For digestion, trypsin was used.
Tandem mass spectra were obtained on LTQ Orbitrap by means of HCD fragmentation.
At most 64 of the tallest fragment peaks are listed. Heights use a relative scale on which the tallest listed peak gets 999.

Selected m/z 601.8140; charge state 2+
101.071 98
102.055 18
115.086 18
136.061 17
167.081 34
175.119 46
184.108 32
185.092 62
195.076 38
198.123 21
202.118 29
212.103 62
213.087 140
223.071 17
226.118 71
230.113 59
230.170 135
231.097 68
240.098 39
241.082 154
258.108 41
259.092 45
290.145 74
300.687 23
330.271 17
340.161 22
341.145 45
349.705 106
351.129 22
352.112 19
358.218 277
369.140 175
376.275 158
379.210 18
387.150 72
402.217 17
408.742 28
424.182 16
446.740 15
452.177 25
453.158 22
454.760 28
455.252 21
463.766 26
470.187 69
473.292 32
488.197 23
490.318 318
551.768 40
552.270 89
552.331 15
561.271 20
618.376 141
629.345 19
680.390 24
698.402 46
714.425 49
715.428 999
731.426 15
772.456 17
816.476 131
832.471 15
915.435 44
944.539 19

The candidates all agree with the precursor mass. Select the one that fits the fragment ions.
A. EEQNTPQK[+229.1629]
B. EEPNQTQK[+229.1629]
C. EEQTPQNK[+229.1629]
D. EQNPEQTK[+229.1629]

Choice C (EEQTPQNK[+229.1629]).

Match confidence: firm, 99%
Ions assigned: imm. Q = 101.071, a1 = 102.055, int(PQ-CO) = 198.123, int(QT-CO) = 202.118, int(QT-H2O) = 212.103, int(PQ) = 226.118, int(QT) = 230.113, cleaved tag = 230.170, a2 = 231.097, int(EQ-H2O) = 240.098, b2-H2O = 241.082, int(EQ) = 258.108, b2 = 259.092, int(PQN) = 340.161, y4-NH3(2+) = 349.705, y4(2+) = 358.218, b3-H2O = 369.140, y1 = 376.275, b3 = 387.150, y5(2+) = 408.742, y6-H2O(2+) = 463.766, b4-H2O = 470.187, y2-NH3 = 473.292, b4 = 488.197, y2 = 490.318, y3 = 618.376, y4-NH3 = 698.402, y4 = 715.428, y5 = 816.476, y6 = 944.539